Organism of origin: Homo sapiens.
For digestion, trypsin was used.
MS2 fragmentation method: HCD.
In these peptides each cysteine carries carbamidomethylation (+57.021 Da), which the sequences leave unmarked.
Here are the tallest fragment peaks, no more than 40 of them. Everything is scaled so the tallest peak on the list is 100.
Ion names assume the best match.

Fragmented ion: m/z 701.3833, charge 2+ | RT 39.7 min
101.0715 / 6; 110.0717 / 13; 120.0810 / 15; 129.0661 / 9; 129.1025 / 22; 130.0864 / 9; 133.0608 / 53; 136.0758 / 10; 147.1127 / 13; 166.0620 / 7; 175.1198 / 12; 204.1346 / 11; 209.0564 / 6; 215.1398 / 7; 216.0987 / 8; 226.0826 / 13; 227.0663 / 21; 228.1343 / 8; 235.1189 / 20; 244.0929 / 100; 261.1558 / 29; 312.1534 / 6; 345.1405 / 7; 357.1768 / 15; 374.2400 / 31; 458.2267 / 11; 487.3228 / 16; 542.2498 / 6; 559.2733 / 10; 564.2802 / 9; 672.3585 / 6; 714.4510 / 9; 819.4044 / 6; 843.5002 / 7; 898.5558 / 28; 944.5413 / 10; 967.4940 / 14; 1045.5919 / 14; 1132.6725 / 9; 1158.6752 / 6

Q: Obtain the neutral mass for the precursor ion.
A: 1400.752 Da, which is the difference m/z − 1.00728 multiplied by 2.

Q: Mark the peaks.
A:
147.11 y1
204.13 y2
261.16 y3
374.24 y4
487.32 y5
714.45 y7
843.50 y8
944.54 y9
1045.59 y10
1158.68 y11
244.09 b2
357.18 b3
458.23 b4
559.27 b5
129.10 y1-H2O
130.09 y1-NH3
226.08 b2-H2O
227.07 b2-NH3
542.25 b5-NH3
216.10 a2
215.14 int(LT)
228.13 int(NI)
345.14 int(TEN)
101.07 imm(Q)

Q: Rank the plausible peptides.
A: DQLTTENIILGGK (99%)

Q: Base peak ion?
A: The peak at m/z 244.0929 is b2: the first 2 residues (DQ), charge 1+.